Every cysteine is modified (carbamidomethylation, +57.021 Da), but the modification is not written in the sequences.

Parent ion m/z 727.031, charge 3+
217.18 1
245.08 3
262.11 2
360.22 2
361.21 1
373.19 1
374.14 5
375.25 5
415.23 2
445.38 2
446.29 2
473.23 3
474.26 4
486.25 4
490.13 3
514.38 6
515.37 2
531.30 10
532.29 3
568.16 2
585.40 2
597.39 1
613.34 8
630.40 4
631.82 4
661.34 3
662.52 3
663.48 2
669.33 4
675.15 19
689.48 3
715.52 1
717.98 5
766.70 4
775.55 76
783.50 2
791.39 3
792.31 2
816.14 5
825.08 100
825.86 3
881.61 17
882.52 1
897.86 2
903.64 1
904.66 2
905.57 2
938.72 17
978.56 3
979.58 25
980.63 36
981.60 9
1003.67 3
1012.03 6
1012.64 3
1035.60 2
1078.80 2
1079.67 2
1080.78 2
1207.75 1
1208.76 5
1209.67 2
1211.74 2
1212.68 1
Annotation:
| m/z | ion |
|---|---|
| 978.56 | y9+ |
| 631.82 | y13++ |
| 689.48 | y14++ |
| 717.98 | y15++ |
| 775.55 | y16++ |
| 825.08 | y17++ |
| 881.61 | y18++ |
| 938.72 | y19++ |
| 1012.03 | y20++ |
| 675.15 | y20+++ |
| 531.30 | b5+ |
| 630.40 | b6+ |
| 613.34 | b6-NH3+ |
| 532.29 | b5+ 13C |
Best match: GVFNLVN[Deamidated]GDGAGVGNPLSEHPK 95%
Chemical formula: C95H147N27O32; Calculated mass: 2178.0705 Da; Cleavages seen: 9 of 21; From protein: Putative aldehyde dehydrogenase (SAV2122, Q99SD6); Taxon: Staphylococcus aureus; Neutral mass: 2178.071 Da; Residues the ladder does not order: G1-V2, G10-V13, G14-K22

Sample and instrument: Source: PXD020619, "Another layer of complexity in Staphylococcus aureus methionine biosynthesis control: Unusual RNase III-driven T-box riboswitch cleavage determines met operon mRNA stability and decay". Origin (species): Staphylococcus aureus subsp. aureus str. Newman. Experimental condition: strain: Newman; material: cells; medium: chemically defined medium without methionine; treatment: methionine addition after methionine deprivation; dose: 10 mM methionine. The proteins underwent trypsin digestion. Expect fragment mass errors of up to 0.5 m/z.